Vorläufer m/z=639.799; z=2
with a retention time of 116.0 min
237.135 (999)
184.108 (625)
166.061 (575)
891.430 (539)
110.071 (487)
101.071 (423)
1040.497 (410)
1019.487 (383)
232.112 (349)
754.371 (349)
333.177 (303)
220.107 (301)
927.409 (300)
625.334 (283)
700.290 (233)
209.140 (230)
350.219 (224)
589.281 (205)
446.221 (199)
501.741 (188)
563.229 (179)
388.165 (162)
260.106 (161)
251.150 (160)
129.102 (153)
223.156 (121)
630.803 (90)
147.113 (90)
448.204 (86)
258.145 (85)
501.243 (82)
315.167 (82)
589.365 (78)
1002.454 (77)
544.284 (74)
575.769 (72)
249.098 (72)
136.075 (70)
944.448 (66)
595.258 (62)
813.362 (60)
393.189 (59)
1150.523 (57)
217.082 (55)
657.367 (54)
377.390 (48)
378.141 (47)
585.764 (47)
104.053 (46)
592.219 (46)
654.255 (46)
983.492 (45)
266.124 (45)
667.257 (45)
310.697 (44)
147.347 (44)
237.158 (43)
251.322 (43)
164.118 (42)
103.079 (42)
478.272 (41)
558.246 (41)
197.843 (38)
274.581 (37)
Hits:
#1 [Carbamidomethyl]-AMQHESLYSR (confidence 0.80)
Neutral mass: 1277.583 Da
Assigned peaks:
625.334 → y(5)
754.371 → y(6)
891.430 → y(7)
446.221 → y(7)^2
1019.487 → y(8)
1150.523 → y(9)
575.769 → y(9)^2
260.106 → b(2)
388.165 → b(3)
1002.454 → y(8)-NH3
501.243 → y(8)-H2O^2
501.741 → y(8)-NH3^2
101.071 → a(1)
232.112 → a(2)
104.053 → M immonium
110.071 → H immonium
136.075 → Y immonium

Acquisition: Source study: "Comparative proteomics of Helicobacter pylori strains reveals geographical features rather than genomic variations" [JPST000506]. The sample: organism: Helicobacter pylori. Peptides were generated by digestion with trypsin.